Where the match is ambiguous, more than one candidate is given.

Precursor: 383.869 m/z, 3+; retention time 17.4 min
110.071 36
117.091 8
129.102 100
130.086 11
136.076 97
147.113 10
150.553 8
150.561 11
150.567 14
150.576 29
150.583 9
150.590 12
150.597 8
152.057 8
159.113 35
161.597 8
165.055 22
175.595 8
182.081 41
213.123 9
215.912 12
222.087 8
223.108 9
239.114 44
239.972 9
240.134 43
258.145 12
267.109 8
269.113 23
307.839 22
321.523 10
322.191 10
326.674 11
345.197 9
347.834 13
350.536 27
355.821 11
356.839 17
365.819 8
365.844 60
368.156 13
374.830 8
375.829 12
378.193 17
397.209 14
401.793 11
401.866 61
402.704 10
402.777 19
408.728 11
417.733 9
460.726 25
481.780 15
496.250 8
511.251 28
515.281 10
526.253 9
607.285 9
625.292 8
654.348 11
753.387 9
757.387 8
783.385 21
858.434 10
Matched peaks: {"110.071": "immonium H", "136.076": "immonium Y", "175.595": "b3-17^2", "182.081": "y1", "213.123": "b2-17", "269.113": "y2", "368.156": "internal THE", "378.193": "precursor-17^3", "397.209": "y3", "460.726": "y7^2", "496.250": "b4", "511.251": "y8^2", "515.281": "internal EKEK", "526.253": "y4", "654.348": "y5", "753.387": "b6", "783.385": "y6"}
Candidate sequences:
* KTHEKEKSY (99%)
Modifications: none
Chemical formula: C50H80N14O17
Calculated monoisotopic mass: 1148.5826 Da
Backbone bonds with an ion: 8 of 8
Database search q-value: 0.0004
From protein: Zinc finger and SCAN domain-containing protein 18 (ZSCAN18, Q8TBC5)
Location: 461-469
Species: Homo sapiens
Precursor neutral mass: 1148.585 Da

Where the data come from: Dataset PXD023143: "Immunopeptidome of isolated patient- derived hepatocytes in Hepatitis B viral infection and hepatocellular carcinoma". Species of origin: Homo sapiens. Sample details: extract: HLA-I bound peptides (immunoprecipitation). No protease digestion was performed before the peptides were measured. Run on Orbitrap Fusion Lumos, fragmented with HCD.